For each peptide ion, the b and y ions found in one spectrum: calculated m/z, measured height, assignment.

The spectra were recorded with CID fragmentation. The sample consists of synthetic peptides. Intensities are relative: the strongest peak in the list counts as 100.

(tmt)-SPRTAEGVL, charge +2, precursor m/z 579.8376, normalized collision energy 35
231.170=3 = y2, 288.192=1 = y3
317.202=16 = b1, 336.206=7 = b4^2
371.724=11 = b5^2, 414.255=6 = b2
421.740=2 = y8^2, 436.245=100 = b6^2
464.756=49 = b7^2, 514.290=94 = b8^2
570.356=47 = b3, 671.404=1 = b4
742.441=2 = b5, 745.420=3 = y7
842.473=36 = y8, 871.484=4 = b6
928.505=7 = b7, 1027.573=8 = b8

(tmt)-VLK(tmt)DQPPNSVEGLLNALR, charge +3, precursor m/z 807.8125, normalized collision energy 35
329.239=4 = b1, 359.240=4 = y3
400.294=5 = b3^2, 442.323=3 = b2
457.807=100 = b4^2, 473.283=10 = y4
492.795=1 = y9^2, 521.837=41 = b5^2
570.363=11 = b6^2, 586.367=8 = y5
618.889=37 = b7^2, 641.859=7 = y12^2
675.911=10 = b8^2, 690.386=45 = y13^2
699.451=5 = y6, 719.427=13 = b9^2
754.415=4 = y14^2, 756.473=17 = y7
768.961=11 = b10^2, 799.581=8 = b3
833.482=10 = b11^2, 885.515=13 = y8
914.608=9 = b4, 918.535=8 = b13^2
975.077=4 = b14^2, 984.584=5 = y9
990.557=4 = y16^2, 1032.099=4 = b15^2
1042.666=17 = b5, 1047.099=12 = y17^2
1067.617=7 = b16^2, 1071.616=5 = y10
1124.159=11 = b17^2, 1139.719=1 = b6
1185.659=3 = y11, 1282.711=8 = y12
1379.764=10 = y13, 1507.823=13 = y14

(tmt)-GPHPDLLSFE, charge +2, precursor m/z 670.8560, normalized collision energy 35
287.192=2 = b1, 295.129=11 = y2
367.195=44 = b5^2, 382.161=7 = y3
423.737=100 = b6^2, 480.279=68 = b7^2
495.245=7 = y4, 521.303=81 = b3
523.795=39 = b8^2, 527.764=2 = y9^2
597.329=23 = b9^2, 608.329=7 = y5
618.356=5 = b4, 733.383=14 = b5
820.409=33 = y7, 846.467=21 = b6
959.551=30 = b7, 1046.583=9 = b8

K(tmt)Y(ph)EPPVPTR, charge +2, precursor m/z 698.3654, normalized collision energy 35
373.219=20 = y3, 472.288=1 = y4
512.259=1 = b6^2, 560.786=1 = b7^2
569.341=3 = y5, 601.295=7 = b2
611.310=2 = b8^2, 666.393=100 = y6
730.337=48 = b3, 795.436=2 = y7
827.390=1 = b4, 924.443=4 = b5
1023.511=34 = b6, 1221.612=3 = b8

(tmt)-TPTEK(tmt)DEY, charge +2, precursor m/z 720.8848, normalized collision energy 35
331.218=16 = b1, 508.313=3 = b5^2
529.318=2 = b3, 555.779=4 = y7^2
565.827=100 = b6^2, 630.348=29 = b7^2
658.361=8 = b4, 783.409=10 = y4
912.451=4 = y5, 1013.499=2 = y6
1110.552=53 = y7

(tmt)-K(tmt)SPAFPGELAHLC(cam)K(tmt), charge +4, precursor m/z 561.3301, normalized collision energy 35
294.218=2 = b1^2, 324.195=2 = y6^3
325.199=2 = y3^2, 337.734=3 = b2^2
376.276=12 = y1, 393.728=19 = y4^2
418.567=2 = y9^3, 421.779=4 = b4^2
429.247=5 = y5^2, 485.789=6 = y6^2
495.313=18 = b5^2, 523.620=1 = y12^3
531.977=41 = b11^3, 536.306=47 = y2
543.839=3 = b6^2, 550.310=3 = y7^2
552.631=2 = y13^3, 569.671=3 = b12^3
572.350=5 = b7^2, 578.821=2 = y8^2
587.428=1 = b1, 623.015=10 = b13^3
627.347=9 = y9^2, 636.871=47 = b8^2
649.390=32 = y3, 674.460=2 = b2
693.413=40 = b9^2, 700.882=2 = y10^2
728.932=100 = b10^2, 736.400=1 = y11^2
784.926=3 = y12^2, 786.449=5 = y4
797.461=3 = b11^2, 828.443=1 = y13^2
857.486=2 = y5, 989.618=3 = b5

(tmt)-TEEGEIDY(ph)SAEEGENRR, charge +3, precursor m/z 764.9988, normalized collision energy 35
223.135=5 = y3^2, 287.656=2 = y4^2
316.167=28 = y5^2, 331.218=6 = b1
380.688=27 = y6^2, 445.263=16 = y3
460.260=11 = b2, 480.728=10 = y8^2
524.244=14 = y9^2, 574.306=1 = y4
589.303=19 = b3, 631.327=10 = y5
646.325=100 = b4, 703.273=8 = y11^2
775.367=34 = b5, 824.336=1 = y13^2
852.847=28 = y14^2, 888.451=28 = b6
889.412=7 = y7, 917.368=4 = y15^2
960.449=2 = y8, 981.889=2 = y16^2
1003.478=80 = b7, 1047.481=2 = y9
1059.939=22 = b16^2, 1246.508=8 = b8
1290.511=4 = y10, 1333.540=2 = b9
1404.577=4 = b10, 1405.538=2 = y11
1533.620=9 = b11, 1662.662=9 = b12
1848.726=3 = b14

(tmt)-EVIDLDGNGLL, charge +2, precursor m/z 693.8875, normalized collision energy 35
458.281=3 = b2, 473.272=3 = y5
571.365=100 = b3, 588.299=4 = y6
686.392=3 = b4, 799.476=9 = b5
816.410=6 = y8, 914.503=6 = b6
929.494=1 = y9, 971.525=1 = b7
1085.568=3 = b8, 1142.589=13 = b9

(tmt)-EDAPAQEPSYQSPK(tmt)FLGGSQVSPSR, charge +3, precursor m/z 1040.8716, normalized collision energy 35
359.204=6 = y3, 409.212=1 = y8^2
446.236=4 = y4, 474.240=43 = b2
545.277=18 = b3, 642.330=2 = b4
673.363=1 = y6, 713.367=5 = b5
746.428=2 = y12^2, 760.395=2 = y7
794.954=27 = y13^2, 817.416=5 = y8
838.470=24 = y14^2, 841.425=12 = b6
874.438=22 = y9, 902.499=8 = y15^2
970.468=45 = b7, 984.031=14 = y16^2
987.522=24 = y10, 994.012=11 = b14^2
1027.547=2 = y17^2, 1067.521=10 = b8
1076.073=77 = y18^2, 1124.089=11 = b16^2
1134.590=9 = y11, 1140.595=8 = y19^2
1152.599=5 = b17^2, 1154.553=1 = b9
1181.110=3 = b18^2, 1204.624=6 = y20^2
1224.626=2 = b19^2, 1240.143=6 = y21^2
1288.655=69 = b20^2, 1317.616=10 = b10
1324.188=100 = y23^2, 1338.189=15 = b21^2
1381.701=20 = y24^2, 1445.675=17 = b11
1473.748=11 = b24^2, 1491.848=2 = y12
1532.707=5 = b12, 1588.901=14 = y13
1675.933=10 = y14, 1803.991=2 = y15

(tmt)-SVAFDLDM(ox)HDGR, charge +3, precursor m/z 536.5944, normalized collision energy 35
175.119=7 = y1, 232.140=43 = y2
242.617=11 = y4^2, 316.134=36 = y5^2
317.202=4 = b1, 347.167=32 = y3
373.648=14 = y6^2, 416.271=11 = b2
430.190=82 = y7^2, 484.226=29 = y4
487.308=32 = b3, 561.238=4 = y9^2
631.262=29 = y5, 634.376=25 = b4
646.290=4 = y11^2, 688.821=93 = b10^2
717.332=14 = b11^2, 746.289=18 = y6
749.403=100 = b5, 859.373=4 = y7
862.487=11 = b6, 977.514=29 = b7
1124.550=7 = b8

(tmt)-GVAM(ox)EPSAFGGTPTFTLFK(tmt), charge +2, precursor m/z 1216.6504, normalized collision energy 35
376.276=13 = y1, 386.260=13 = b2
457.297=20 = b3, 523.344=27 = y2
604.333=7 = b4, 636.428=20 = y3
733.375=33 = b5, 737.476=20 = y4
884.544=13 = y5, 988.497=20 = b8
1082.645=100 = y7, 1135.566=27 = b9
1183.692=7 = y8, 1240.714=20 = y9
1249.608=7 = b11, 1297.735=60 = y10
1350.656=33 = b12, 1444.804=33 = y11
1515.841=13 = y12, 1699.926=100 = y14
1828.968=13 = y15